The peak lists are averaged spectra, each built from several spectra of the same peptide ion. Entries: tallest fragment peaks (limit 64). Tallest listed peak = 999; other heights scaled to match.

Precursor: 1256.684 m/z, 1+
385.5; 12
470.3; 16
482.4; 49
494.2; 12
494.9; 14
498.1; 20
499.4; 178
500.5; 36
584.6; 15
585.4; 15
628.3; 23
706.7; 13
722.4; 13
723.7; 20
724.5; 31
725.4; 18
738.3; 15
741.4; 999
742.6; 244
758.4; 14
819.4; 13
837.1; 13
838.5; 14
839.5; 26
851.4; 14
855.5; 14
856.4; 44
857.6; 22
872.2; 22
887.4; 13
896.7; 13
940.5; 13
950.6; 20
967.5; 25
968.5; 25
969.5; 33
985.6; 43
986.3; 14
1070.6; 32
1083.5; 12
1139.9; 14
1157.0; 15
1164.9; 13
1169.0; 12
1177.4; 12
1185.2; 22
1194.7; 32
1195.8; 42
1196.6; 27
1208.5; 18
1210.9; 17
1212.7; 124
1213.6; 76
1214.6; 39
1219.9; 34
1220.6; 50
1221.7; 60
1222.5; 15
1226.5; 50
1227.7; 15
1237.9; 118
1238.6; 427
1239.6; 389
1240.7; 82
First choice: VSTLDLENLPR [almost certain]
Modifications: none; Chemical formula: C54H93N15O19; Monoisotopic mass: 1255.6772 Da; Cleavages seen: 6 of 10; Organism: Escherichia coli
Annotated peaks:
- y4, 499.4
- y5 +E, 628.3
- y6 +L, 741.4
- y7 +D, 856.4
- y8 +L, 969.5
- y9 +T, 1070.6
- b9-H2O, 967.5
- precursor-H2O, 1238.6
- y4 13C, 500.5
- y6 13C, 742.6
- y7 13C, 857.6

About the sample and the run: Species: Escherichia coli. Ions fragmented via CID. Low-resolution MS/MS; allow 0.5 m/z on fragment masses.